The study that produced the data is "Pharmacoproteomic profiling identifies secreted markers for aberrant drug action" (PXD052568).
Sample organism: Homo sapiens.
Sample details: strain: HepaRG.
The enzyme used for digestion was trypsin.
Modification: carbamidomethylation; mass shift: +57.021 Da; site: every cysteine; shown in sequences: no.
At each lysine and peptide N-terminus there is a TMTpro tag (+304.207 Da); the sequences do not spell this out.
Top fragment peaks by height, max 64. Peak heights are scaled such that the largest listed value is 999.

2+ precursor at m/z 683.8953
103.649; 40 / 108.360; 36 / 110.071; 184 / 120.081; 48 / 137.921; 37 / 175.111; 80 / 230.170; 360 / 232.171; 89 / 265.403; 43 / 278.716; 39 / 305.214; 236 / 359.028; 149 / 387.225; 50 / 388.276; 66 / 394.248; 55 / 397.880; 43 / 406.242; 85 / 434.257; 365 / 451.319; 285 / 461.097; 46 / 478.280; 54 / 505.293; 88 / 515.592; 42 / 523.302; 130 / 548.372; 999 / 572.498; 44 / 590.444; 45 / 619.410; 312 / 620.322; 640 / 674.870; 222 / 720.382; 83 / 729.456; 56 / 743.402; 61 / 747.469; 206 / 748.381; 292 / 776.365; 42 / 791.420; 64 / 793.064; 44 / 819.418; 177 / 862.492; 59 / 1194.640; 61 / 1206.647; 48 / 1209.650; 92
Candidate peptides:
1. EAN(deam)QAPK 0.99
Chemical formula: C47[13C]14H101N11[15N]4O19 | Matched intensity: 62% | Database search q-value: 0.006 | From protein: Leucine-rich repeat-containing protein 59 (LRRC59, Q96AG4) | Location: 220-226 | Protein's organism: Homo sapiens | Precursor neutral mass: 1365.776 Da | Stretches of unproven order: none
Peak assignments:
103.649; 40 [n/a] / 108.360; 36 [n/a] / 110.071; 184 [n/a] / 120.081; 48 [n/a] / 137.921; 37 [n/a] / 175.111; 80 [n/a] / 230.170; 360 [n/a] / 232.171; 89 [n/a] / 265.403; 43 [n/a] / 278.716; 39 [n/a] / 305.214; 236 [cleaved tag] / 359.028; 149 [n/a] / 387.225; 50 [n/a] / 388.276; 66 [n/a] / 394.248; 55 [n/a] / 397.880; 43 [n/a] / 406.242; 85 [n/a] / 434.257; 365 [b1+] / 451.319; 285 [y1+] / 461.097; 46 [n/a] / 478.280; 54 [n/a] / 505.293; 88 [b2+] / 515.592; 42 [n/a] / 523.302; 130 [n/a] / 548.372; 999 [y2+] / 572.498; 44 [n/a] / 590.444; 45 [n/a] / 619.410; 312 [y3+] / 620.322; 640 [b3+] / 674.870; 222 [n/a] / 720.382; 83 [a4+] / 729.456; 56 [y4-H2O+] / 743.402; 61 [n/a] / 747.469; 206 [y4+] / 748.381; 292 [b4+] / 776.365; 42 [n/a] / 791.420; 64 [a5+] / 793.064; 44 [n/a] / 819.418; 177 [b5+] / 862.492; 59 [y5+] / 1194.640; 61 [n/a] / 1206.647; 48 [n/a] / 1209.650; 92 [n/a]